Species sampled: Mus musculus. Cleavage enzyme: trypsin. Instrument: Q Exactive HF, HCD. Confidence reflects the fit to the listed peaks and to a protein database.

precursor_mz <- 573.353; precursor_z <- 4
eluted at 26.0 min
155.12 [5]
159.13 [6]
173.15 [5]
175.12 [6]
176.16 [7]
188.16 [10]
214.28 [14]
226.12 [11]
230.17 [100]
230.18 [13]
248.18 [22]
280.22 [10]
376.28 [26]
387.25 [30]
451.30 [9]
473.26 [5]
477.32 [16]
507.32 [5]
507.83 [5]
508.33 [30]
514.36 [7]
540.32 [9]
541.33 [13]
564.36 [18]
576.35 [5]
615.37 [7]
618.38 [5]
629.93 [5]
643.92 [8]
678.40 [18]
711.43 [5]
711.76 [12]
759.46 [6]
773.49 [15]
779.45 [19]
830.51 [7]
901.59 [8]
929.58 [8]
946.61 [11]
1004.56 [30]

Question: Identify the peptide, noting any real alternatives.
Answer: (tmt)-K(tmt)ADGVK(tmt)PQTNSTK(tmt)
Estimated confidence: confident, 99%
Other candidates: -

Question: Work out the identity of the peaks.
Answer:
ion	m/z
intact tag	230.17
y1	376.28
b3++	387.25
y2	477.32
internal-GVK(tmt)	514.36
y3	564.36
b10+++	576.35
b6++	643.92
y4	678.40
y10++	759.46
b3	773.49
y5	779.45
b4	830.51
a5	901.59
b5	929.58
y7	1004.56